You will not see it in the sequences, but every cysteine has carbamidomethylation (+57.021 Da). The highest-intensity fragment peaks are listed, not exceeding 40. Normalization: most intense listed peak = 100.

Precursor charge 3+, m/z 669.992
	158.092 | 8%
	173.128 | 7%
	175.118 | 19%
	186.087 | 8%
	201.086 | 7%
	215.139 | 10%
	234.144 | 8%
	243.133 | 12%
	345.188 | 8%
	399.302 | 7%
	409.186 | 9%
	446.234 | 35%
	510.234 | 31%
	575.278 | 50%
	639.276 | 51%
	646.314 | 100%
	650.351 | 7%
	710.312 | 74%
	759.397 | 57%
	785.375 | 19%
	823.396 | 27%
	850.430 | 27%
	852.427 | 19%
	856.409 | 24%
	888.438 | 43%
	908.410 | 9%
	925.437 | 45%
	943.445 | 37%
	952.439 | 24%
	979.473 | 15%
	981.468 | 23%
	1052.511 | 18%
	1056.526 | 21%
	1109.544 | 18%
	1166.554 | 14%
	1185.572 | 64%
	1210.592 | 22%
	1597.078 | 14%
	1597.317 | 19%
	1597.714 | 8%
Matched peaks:
y1-NH3	158.09
y1	175.12
internal-NA	186.09
internal-AE	201.09
internal-LE-CO	215.14
internal-LE	243.13
y3-CH4SO	345.19
y3	409.19
y4-CH4SO	446.23
y4	510.23
y5-CH4SO	575.28
y5	639.28
y6-CH4SO	646.31
y6	710.31
y7-CH4SO	759.40
b7	785.38
y7	823.40
b8	856.41
y8-CH4SO	888.44
b9-H2O	925.44
b9	943.45
y8	952.44
b10	1056.53
b11	1185.57
Putative peptide: KDLENANASLELAETSM[Oxidation]R
Posterior probability: 99%
PTMs: oxidation on M17
Chemical formula: C81H138N24O33S
Theoretical neutral mass: 2006.9579 Da
Backbone bonds with an ion: 10 of 17
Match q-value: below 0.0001
Precursor neutral mass: 2006.954 Da
Residues whose order the peaks leave open: K1-N7, S16-M17

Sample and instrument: Taxonomy: Schistosoma mansoni. Sample details: material: esophageal fragment of adult worm; time: adult, 45 days after mouse infection. Proteins were proteolysed with trypsin. MS used: Q Exactive HF.